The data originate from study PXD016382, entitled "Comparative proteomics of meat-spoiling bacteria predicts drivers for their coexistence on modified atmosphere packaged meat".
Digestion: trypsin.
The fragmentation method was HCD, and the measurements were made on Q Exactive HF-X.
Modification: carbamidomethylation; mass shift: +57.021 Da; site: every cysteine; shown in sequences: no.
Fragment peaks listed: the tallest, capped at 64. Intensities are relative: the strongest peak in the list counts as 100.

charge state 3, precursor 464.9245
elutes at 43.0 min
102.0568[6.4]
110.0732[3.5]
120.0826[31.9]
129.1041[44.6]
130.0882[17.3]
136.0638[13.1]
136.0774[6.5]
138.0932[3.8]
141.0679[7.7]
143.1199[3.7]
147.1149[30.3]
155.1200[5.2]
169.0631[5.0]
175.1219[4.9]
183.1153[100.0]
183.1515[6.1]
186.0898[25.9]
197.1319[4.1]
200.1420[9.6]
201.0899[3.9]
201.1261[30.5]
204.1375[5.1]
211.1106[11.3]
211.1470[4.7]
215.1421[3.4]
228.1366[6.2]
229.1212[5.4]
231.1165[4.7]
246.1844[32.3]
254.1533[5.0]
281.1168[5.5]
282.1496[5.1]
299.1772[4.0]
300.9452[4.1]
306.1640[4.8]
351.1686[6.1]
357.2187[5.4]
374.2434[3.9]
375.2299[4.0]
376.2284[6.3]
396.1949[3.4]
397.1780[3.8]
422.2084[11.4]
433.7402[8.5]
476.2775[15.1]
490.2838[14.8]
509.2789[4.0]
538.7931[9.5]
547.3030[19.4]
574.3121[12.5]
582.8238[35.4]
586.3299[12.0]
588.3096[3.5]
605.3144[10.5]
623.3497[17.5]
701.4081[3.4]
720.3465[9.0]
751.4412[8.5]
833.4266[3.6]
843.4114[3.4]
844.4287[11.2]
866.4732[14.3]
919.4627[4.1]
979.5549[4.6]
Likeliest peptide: EVANLDKFTEVK
Est. probability: 99%
Calculated mass: 1391.7296 Da
Matched intensity: 61%
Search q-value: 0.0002
From protein: Peptidase (CNY62_04240, A0A1D2LLK9)
Location: 195-206
Protein's organism: Brochothrix thermosphacta
Matched peaks: 129.10 is y1-H2O; 582.82 is y10^2; 246.18 is y2; 120.08 is immonium F; 201.13 is a2; 147.11 is y1; 186.09 is internal-AN; 547.30 is y9^2; 623.35 is y5; 130.09 is y1-NH3; 476.28 is y4; 490.28 is y8^2; 866.47 is y7; 574.31 is y10-NH3^2; 211.11 is b2-H2O; 200.14 is internal-NL-CO; 538.79 is y9-NH3^2; 433.74 is y7^2; 751.44 is y6; 102.06 is a1; 376.23 is y6^2; 228.14 is internal-NL; 229.12 is b2; 357.22 is y3-H2O; 282.15 is b3-H2O; 979.55 is y8; 375.23 is y3; 509.28 is b5-H2O; 299.18 is internal-ANL; 397.18 is b4-NH3; 396.19 is b4-H2O